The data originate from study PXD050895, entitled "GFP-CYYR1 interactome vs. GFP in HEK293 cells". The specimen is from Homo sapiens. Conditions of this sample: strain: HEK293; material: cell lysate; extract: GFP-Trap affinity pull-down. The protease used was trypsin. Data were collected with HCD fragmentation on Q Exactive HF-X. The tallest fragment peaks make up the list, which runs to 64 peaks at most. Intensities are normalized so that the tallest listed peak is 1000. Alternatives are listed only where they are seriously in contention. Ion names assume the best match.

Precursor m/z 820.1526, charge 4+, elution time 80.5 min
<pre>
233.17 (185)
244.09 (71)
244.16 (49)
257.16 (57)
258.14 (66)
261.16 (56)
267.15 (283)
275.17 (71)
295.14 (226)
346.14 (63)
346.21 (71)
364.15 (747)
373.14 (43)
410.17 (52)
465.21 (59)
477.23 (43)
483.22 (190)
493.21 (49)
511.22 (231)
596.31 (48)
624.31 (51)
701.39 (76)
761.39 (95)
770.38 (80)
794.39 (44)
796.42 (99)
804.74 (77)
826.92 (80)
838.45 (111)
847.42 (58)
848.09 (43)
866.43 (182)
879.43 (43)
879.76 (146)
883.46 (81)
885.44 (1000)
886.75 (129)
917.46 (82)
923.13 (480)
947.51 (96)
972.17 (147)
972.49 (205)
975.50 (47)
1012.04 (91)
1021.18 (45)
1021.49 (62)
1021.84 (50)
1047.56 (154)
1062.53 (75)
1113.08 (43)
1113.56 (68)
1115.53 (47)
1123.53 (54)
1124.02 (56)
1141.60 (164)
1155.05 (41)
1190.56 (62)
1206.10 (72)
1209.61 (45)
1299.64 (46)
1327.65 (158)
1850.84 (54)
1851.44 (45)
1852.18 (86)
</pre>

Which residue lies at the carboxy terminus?
It is lysine (K).

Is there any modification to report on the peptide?
No modification to report.

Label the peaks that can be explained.
275.17,y2 +QK
346.21,y3 +A
701.39,y6 +NQL
838.45,y7 +H
975.50,y8 +H
1062.53,y9 +S
1209.61,y10 +F
770.38,y13^2 +TQT
826.92,y14^2 +I
883.46,y15^2 +L
947.51,y16^2 +K
1012.04,y17^2 +E
1047.56,y18^2 +A
1113.08,y19^2 +M
1141.60,y20^2 +G
761.39,y20^3
1206.10,y21^2 +E
847.42,y22^3 +E
866.43,y23^3 +G
1327.65,y24^2 +G
885.44,y24^3
923.13,y25^3 +I
972.17,y26^3 +F
1021.18,y27^3 +F
364.15,b3 +TDF
511.22,b4 +F
624.31,b5 +I
257.16,y2-18
258.14,y2-17
596.31,y10-18^2
346.14,b3-18
493.21,b4-18
483.22,a4
233.17,internal FI-28
244.09,internal GGE
261.16,internal FI
267.15,internal FF-28
295.14,internal FF
373.14,internal GGEE
410.17,internal DFF

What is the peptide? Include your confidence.
TDFFIGGEEGMAEKLITQTFSHHNQLAQK
Certainty: high, 99%

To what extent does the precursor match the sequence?
Calculated m/z: 820.1541; error: -1.8 ppm.

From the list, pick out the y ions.
y2, y3, y6, y7, y8, y9, y10, y13, y14, y15, y16, y17, y18, y19, y20, y21, y22, y23, y24, y25, y26 and y27.

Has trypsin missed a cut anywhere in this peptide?
1, on the C-terminal side of K14.